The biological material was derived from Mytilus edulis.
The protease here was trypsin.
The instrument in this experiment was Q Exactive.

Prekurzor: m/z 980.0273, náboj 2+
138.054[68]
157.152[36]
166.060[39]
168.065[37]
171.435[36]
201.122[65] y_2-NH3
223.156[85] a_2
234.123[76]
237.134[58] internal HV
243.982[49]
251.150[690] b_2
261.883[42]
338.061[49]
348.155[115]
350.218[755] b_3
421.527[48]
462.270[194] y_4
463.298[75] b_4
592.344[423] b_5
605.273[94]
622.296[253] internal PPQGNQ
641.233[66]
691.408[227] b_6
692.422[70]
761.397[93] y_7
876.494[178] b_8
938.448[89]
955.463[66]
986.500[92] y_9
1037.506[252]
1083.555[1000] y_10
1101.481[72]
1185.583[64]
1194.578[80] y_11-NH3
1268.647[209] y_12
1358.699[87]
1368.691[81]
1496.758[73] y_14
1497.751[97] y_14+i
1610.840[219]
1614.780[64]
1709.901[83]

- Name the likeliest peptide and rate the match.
  LHVIEVGQPPQGNQPFAK
Posterior probability: 0.99
Other candidates: none in contention

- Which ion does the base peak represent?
  The ion observed at m/z 1083.555 is y_10. It represents the last 10 residues (PPQGNQPFAK), charge 1+.

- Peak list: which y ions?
  y4, y7, y9, y10, y12 and y14.

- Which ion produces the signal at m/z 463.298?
  The peak at m/z 463.298 is the ion b_4, which here means the first 4 residues (LHVI), charge 1+.